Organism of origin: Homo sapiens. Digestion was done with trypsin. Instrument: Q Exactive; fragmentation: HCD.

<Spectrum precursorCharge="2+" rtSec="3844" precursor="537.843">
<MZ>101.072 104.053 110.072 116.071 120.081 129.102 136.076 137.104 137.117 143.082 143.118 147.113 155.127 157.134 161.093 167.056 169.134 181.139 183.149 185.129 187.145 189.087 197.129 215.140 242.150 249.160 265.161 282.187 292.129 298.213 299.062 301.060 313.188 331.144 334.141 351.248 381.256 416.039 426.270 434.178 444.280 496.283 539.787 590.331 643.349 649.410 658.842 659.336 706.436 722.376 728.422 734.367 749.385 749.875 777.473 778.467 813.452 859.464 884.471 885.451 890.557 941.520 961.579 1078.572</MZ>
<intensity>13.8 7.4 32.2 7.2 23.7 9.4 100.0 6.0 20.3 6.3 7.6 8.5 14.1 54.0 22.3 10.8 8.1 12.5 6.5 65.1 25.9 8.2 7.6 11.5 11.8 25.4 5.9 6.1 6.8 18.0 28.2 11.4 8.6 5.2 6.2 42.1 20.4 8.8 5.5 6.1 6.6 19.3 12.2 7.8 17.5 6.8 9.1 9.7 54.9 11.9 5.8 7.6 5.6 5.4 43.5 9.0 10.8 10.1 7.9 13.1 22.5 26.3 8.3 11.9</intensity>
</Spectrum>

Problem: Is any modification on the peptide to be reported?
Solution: Yes. Modification entry: a heavy SILAC label on K11.

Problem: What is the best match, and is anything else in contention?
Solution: {"LALAGIGQPVK(+8)": "almost certain"}

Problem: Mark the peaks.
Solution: [(101.07, "Q immonium"), (137.12, "y1-H2O"), (155.13, "y1"), (157.13, "a2"), (185.13, "b2"), (242.15, "int(LAG)"), (298.21, "b3"), (313.19, "int(ALAG)"), (351.25, "y3"), (426.27, "b5"), (649.41, "y6"), (706.44, "y7"), (777.47, "y8"), (890.56, "y9")]

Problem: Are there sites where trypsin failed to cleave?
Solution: Zero.